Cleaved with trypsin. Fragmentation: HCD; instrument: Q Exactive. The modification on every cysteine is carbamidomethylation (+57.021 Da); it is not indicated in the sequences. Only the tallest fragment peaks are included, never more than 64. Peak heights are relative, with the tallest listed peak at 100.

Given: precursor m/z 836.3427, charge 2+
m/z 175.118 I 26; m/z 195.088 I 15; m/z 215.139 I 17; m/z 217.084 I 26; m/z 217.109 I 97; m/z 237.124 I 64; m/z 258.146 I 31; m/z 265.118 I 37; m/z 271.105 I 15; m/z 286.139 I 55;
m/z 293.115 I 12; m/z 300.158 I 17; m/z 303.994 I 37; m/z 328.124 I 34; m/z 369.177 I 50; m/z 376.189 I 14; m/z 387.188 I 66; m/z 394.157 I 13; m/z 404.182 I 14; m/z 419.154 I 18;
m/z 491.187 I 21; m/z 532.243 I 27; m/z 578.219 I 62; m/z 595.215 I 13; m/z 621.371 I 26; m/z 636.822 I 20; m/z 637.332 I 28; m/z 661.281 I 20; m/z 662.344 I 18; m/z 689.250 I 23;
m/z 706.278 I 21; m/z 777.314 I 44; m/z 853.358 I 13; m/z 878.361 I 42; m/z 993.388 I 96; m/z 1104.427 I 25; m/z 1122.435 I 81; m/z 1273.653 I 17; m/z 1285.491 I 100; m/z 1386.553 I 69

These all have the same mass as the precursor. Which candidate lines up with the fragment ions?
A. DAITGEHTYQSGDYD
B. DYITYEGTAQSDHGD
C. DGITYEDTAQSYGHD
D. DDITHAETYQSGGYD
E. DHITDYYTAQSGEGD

The answer is DGITYEDTAQSYGHD, option C.

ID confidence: secure
Fragment annotation:
- 1285.491: y11
- 993.388: y9
- 1122.435: y10
- 1386.553: y12
- 387.188: b4
- 237.124: int. TY-28
- 578.219: y5
- 286.139: b3
- 369.177: b4-18
- 777.314: y7
- 878.361: y8
- 265.118: int. TY
- 328.124: y3
- 258.146: a3
- 532.243: b5-18
- 217.084: int. DT
- 1104.427: y10-18
- 689.250: y6-17
- 491.187: y4
- 706.278: y6
- 661.281: b6-18
- 215.139: int. IT
- 271.105: y2
- 195.088: int. GH
- 394.157: int. TYE